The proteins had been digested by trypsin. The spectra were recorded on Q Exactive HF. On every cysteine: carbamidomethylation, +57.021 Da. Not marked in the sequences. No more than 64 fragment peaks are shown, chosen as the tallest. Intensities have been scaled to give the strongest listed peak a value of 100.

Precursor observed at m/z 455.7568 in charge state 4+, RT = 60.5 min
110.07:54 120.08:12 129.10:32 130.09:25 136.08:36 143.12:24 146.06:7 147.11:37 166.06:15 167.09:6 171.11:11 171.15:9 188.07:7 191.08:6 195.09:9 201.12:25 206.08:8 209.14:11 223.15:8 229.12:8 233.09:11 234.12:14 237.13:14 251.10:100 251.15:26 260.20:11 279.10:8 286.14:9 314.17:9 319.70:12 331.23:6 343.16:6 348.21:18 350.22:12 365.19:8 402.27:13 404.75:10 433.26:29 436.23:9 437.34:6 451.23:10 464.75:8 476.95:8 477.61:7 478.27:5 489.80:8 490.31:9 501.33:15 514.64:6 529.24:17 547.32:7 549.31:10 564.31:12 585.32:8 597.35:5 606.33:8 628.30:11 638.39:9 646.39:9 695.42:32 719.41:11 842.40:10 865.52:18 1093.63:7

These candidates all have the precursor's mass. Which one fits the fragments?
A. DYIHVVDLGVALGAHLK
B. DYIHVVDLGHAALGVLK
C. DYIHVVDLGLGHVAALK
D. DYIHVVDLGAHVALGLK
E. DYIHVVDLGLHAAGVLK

C
b and y ions matched to peaks: 17 for A, 15 for B, 22 for C, 16 for D and 17 for E.

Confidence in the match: high
Annotated peaks:
- H immonium, 110.07
- y(1)-H2O+, 129.10
- y(1)-NH3+, 130.09
- Y immonium, 136.08
- int(LG-CO), 143.12
- y(1)+, 147.11
- int(GH-CO), 167.09
- int(LG), 171.11
- int(GH), 195.09
- int(DL-CO), 201.12
- int(HV-CO), 209.14
- int(IH-CO), 223.15
- int(DL), 229.12
- int(HV), 237.13
- a(2)+, 251.10
- int(IH), 251.15
- y(2)+, 260.20
- b(2)+, 279.10
- int(DLG), 286.14
- int(VVD), 314.17
- y(6)++, 319.70
- y(3)+, 331.23
- y(7)++, 348.21
- int(IHV), 350.22
- int(GLGH), 365.19
- y(4)+, 402.27
- y(8)++, 404.75
- y(9)++, 433.26
- int(HVVD), 451.23
- y(14)+++, 476.95
- y(10)++, 489.80
- y(10)++ isotope, 490.31
- y(5)+, 501.33
- y(15)+++, 514.64
- b(4)+, 529.24
- y(11)++, 547.32
- b(5)+, 628.30
- y(6)+, 638.39
- y(13)++, 646.39
- y(7)+, 695.42
- b(7)+, 842.40
- y(9)+, 865.52
- y(11)+, 1093.63